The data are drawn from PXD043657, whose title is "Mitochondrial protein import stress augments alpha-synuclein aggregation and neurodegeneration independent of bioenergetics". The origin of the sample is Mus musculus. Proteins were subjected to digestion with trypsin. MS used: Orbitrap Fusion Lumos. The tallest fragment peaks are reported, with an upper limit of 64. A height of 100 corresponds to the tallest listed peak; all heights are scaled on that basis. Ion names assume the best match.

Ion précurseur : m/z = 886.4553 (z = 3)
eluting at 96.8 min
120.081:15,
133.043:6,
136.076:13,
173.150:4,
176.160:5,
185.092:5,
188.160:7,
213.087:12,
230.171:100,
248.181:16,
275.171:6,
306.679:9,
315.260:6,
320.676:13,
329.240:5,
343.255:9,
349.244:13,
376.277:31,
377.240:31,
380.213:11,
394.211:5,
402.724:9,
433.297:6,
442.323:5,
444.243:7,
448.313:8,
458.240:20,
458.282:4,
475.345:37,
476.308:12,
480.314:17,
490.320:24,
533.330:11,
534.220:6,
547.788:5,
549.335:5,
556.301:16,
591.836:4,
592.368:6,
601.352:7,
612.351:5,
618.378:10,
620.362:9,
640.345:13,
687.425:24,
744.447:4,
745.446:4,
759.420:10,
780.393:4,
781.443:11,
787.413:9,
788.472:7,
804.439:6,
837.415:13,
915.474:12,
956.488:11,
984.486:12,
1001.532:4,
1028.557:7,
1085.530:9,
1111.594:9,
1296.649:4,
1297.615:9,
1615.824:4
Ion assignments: y1+ = 376.277, y2+ = 433.297, y3+ = 490.320, y4+ = 618.378, y5+ = 781.443, y7+ = 1001.532, b1+ = 343.255, b2+ = 480.314, b3+ = 640.345, b3++ = 320.676, b4+ = 787.413, b4++ = 394.211, b5+ = 915.474, b5++ = 458.240, b6+ = 1028.557, y4-NH3+ = 601.352, b7-H2O+ = 1111.594, b7-H2O++ = 556.301, a1+ = 315.260, a3+ = 612.351, a4+ = 759.420, imm. F = 120.081, imm. C(cam) = 133.043, imm. Y = 136.076, intact tag = 230.171
Suggested sequence: (tmt)-LHC(cam)FQLTVSPDEGYYQGGK(tmt) (firm)
PTMs: a TMT 6/10/11-plex tag on the N-terminus, carbamidomethylation on C3 and a TMT 6/10/11-plex tag on K19
Error: +3.0 ppm
Share of listed intensity explained: 51%
Precursor neutral mass: 2656.344 Da
Order not shown by the fragments: T7-E12, G13-Y14
Likely co-fragmented peptide: (tmt)-FVGSC(cam)GFTPDVK(tmt) (2+), giving y2+ = 475.345, b2+ = 476.308, b3+ = 533.330, b4+ = 620.362, y4+ = 687.425, b5+ = 780.393, y5+ = 788.472, b6+ = 837.415, b7+ = 984.486, b8+ = 1085.530, y10+ = 1296.649, b10+ = 1297.615